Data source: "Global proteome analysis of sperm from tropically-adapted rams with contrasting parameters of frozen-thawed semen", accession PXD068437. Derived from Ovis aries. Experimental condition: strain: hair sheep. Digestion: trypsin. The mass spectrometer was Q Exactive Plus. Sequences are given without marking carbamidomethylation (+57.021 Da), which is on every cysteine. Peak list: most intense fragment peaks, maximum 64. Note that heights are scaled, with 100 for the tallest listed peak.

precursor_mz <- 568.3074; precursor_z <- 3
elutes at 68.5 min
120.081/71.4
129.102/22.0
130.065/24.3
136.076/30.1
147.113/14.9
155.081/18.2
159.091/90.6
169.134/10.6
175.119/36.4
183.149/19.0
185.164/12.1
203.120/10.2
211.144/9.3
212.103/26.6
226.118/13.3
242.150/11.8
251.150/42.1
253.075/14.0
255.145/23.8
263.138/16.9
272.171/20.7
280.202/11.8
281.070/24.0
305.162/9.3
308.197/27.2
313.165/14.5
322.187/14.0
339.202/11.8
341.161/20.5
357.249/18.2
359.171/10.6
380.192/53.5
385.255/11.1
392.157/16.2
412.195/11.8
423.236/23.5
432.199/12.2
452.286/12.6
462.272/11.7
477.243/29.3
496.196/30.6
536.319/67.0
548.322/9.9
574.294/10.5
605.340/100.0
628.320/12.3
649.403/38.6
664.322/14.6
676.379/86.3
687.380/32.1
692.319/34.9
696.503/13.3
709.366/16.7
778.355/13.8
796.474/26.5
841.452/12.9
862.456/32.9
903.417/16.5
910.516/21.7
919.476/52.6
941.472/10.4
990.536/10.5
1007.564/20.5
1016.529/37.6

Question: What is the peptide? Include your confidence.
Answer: LHEPPIPGWAGYLPR (99%)

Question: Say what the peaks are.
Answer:
- imm. Y, 136.076
- int. PG, 155.081
- imm. W, 159.091
- y1, 175.119
- int. PI-28, 183.149
- int. PI, 211.144
- b2, 251.150
- y2-17, 255.145
- y2, 272.171
- int. PPI, 308.197
- int. PGW, 341.161
- b3, 380.192
- y3, 385.255
- int. PGWA, 412.195
- int. PPIPG, 462.272
- b4, 477.243
- y4, 548.322
- b5, 574.294
- y5, 605.340
- y6, 676.379
- b6, 687.380
- b8, 841.452
- y7, 862.456
- y8, 919.476
- y9, 1016.529

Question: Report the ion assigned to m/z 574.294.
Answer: The peak at m/z 574.294 is b5: the first 5 residues (LHEPP), charge 1+.

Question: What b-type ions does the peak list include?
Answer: b2, b3, b4, b5, b6 and b8.

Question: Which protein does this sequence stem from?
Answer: Sperm microtubule inner protein 5 (SPMIP5, A0AC11DV96), residues 100 to 114 (shared; other genes: 1).